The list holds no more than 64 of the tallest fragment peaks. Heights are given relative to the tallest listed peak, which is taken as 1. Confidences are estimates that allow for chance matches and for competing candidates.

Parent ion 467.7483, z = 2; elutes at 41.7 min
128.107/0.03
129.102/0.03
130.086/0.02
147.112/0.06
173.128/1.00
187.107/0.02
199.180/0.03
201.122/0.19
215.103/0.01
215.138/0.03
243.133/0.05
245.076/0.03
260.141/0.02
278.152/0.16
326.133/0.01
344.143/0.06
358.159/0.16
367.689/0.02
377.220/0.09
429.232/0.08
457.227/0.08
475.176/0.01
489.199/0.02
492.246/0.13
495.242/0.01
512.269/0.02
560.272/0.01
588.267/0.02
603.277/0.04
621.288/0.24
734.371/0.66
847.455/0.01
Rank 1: SLLEDVMK - high
Mods: none
Calculated mass: 933.4841 Da
Mass error: -2.2 ppm
Source protein: Ubiquitin carboxyl-terminal hydrolase MINDY-3 (MINDY3, Q9H8M7)
Position in protein: 326-333
Taxon: Homo sapiens
Measured neutral mass: 933.482 Da
Order not shown by the fragments: none
Matched peaks:
* 147.112 = y1+
* 278.152 = y2+
* 377.220 = y3+
* 492.246 = y4+
* 621.288 = y5+
* 734.371 = y6+
* 367.689 = y6++
* 847.455 = y7+
* 201.122 = b2+
* 129.102 = y1-H2O+
* 130.086 = y1-NH3+
* 260.141 = y2-H2O+
* 603.277 = y5-H2O+
* 173.128 = a2+
* 187.107 = int. DV-CO
* 215.103 = int. DV
* 215.138 = int. LE-CO
* 243.133 = int. LE
* 245.076 = int. ED
* 326.133 = int. EDV-H2O
* 344.143 = int. EDV
* 358.159 = int. LED
* 457.227 = int. LEDV

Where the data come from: Source organism: Homo sapiens. MS2 fragmentation method: HCD.